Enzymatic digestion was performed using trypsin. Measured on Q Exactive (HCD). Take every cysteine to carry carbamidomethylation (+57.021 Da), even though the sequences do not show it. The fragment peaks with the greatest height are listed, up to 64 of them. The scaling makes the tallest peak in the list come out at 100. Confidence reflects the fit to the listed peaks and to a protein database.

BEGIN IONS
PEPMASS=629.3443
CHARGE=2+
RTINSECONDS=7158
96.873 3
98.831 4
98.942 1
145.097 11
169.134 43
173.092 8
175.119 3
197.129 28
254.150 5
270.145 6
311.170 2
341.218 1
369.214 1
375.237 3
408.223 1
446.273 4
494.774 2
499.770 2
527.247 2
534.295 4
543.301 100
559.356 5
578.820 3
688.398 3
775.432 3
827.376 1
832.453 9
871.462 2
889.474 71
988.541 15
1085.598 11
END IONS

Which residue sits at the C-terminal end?
Arginine (R).

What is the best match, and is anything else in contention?
TAPVGGSELASLR [99%]

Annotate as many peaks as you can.
145.097	a2+
169.134	int PV-CO
173.092	b2+
175.119	y1+
197.129	int PV
254.150	int PVG
270.145	b3+
311.170	int PVGG
341.218	a4+
369.214	b4+
375.237	y3+
408.223	b5-H2O+
446.273	y4+
494.774	y10++
527.247	int PVGGSE
534.295	y11-H2O++
543.301	y11++
559.356	y5+
578.820	y12++
688.398	y6+
775.432	y7+
832.453	y8+
871.462	y9-H2O+
889.474	y9+
988.541	y10+
1085.598	y11+

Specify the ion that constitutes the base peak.
The signal at m/z 543.301 is annotated y11++: the last 11 residues (PVGGSELASLR), charge 2+.

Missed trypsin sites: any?
No, none.